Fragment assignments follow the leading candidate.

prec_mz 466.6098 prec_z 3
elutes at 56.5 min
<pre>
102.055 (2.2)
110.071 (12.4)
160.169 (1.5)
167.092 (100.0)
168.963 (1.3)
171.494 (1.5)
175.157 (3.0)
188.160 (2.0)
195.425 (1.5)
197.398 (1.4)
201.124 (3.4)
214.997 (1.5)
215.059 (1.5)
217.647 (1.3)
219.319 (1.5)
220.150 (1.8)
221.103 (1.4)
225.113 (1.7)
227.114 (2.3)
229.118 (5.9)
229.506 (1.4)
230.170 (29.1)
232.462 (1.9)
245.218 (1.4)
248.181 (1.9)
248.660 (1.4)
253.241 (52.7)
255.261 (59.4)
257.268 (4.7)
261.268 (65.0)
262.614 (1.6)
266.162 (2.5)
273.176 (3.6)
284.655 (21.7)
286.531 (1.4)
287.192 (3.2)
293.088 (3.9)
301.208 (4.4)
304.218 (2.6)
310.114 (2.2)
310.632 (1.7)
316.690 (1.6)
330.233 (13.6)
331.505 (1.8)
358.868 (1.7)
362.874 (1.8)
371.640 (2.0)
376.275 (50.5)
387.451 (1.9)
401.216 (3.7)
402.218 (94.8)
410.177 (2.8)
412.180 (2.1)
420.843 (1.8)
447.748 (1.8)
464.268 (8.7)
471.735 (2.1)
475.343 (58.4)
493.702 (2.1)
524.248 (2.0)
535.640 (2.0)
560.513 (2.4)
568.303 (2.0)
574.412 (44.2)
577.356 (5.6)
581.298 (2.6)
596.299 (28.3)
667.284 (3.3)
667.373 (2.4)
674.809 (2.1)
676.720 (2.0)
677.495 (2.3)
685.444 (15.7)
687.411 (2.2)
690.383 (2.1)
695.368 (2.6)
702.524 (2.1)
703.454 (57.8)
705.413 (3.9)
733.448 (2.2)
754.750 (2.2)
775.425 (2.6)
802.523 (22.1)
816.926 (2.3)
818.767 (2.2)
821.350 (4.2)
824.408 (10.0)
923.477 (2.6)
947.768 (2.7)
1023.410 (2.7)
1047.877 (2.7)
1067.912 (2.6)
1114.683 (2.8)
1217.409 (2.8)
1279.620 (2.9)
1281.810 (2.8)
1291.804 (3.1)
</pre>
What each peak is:
y1 376.28
y2 475.34
y3 574.41
y4 703.45
y5 802.52
b1 287.19
b2 402.22
b3 596.30
b4 695.37
b5 824.41
b6 923.48
y4-H2O 685.44
a3 568.30
a4 667.37
internal-VE-CO 201.12
internal-VE 229.12
internal-DH[Carbamidomethyl] 310.11
imm E 102.06
imm H 110.07
intact tag 230.17
Top hit: [TMT6plex]-GDH[Carbamidomethyl]VEVVK[TMT6plex]
Match probability: 0.90
Lower-ranked matches: none found
Chemical formula: C56[13C]8H106N14[15N]2O18
Bond coverage: 7 of 7

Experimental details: The sample material stems from Mytilus galloprovincialis. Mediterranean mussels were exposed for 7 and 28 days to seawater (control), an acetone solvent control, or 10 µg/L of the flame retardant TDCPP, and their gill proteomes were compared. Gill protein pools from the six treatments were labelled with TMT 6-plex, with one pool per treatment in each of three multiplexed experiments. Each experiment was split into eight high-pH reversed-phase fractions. The sample: run type: fraction series; material: gills; mixed conditions: control, solvent control (acetone) and TDCPP 10 µg/L at 7 and 28 days; extract: high pH reversed-phase peptide fraction; fraction: fraction 3. Protein digestion was performed with trypsin. These spectra were measured on LTQ Orbitrap Elite.